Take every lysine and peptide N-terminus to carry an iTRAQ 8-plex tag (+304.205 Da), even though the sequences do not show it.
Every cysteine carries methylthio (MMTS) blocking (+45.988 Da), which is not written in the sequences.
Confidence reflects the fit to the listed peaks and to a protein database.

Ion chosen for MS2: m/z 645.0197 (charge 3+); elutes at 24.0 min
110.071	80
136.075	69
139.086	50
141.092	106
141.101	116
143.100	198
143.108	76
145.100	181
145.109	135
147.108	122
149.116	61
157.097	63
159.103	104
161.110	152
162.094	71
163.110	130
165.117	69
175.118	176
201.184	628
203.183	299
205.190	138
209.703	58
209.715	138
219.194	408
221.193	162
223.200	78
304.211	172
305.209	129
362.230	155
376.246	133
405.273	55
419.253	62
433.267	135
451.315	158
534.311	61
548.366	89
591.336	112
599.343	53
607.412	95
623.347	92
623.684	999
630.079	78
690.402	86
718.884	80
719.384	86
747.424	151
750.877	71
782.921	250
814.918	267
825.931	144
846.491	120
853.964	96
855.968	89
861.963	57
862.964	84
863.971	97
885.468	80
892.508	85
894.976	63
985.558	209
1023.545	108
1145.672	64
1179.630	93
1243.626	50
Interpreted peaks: [(451.315, "y1"), (607.412, "y2"), (304.211, "y2 2+"), (1243.626, "y8"), (362.230, "b1"), (433.267, "b2"), (534.311, "b3"), (591.336, "b4"), (690.402, "b5"), (747.424, "b6"), (846.491, "b7"), (892.508, "y5-CH4SO"), (1023.545, "y6-CH4SO"), (1179.630, "y8-CH4SO"), (405.273, "a2"), (623.684, "p-CH4SO 3+"), (305.209, "whole tag")]
Peptide: GATGVGVMM[+15.9949]SDRK
Match probability: 0.60
Other contenders: GATGVGVM[+15.9949]MSDRK, 0.35
The site of the modification is ambiguous.
Observed mass: 1932.037 Da

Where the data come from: Species sampled: Triticum aestivum. Near-isogenic wheat lines differing at the drought tolerance QTL qDSI.4B.1 on chromosome 4BS (tolerant versus susceptible isolines) were grown under well-watered or drought stress conditions, and flag leaves were sampled 7 days after anthesis. Leaf proteomes were compared by iTRAQ 8-plex labelling to find proteins behind the tolerance, with three biological replicates. Recorded for this sample: strain: near-isogenic line pair qDSI.4B.1-8; material: flag leaf; time: 7 days after anthesis; fraction: 8. Proteins were digested with trypsin. Tandem mass spectra were obtained on Q Exactive HF.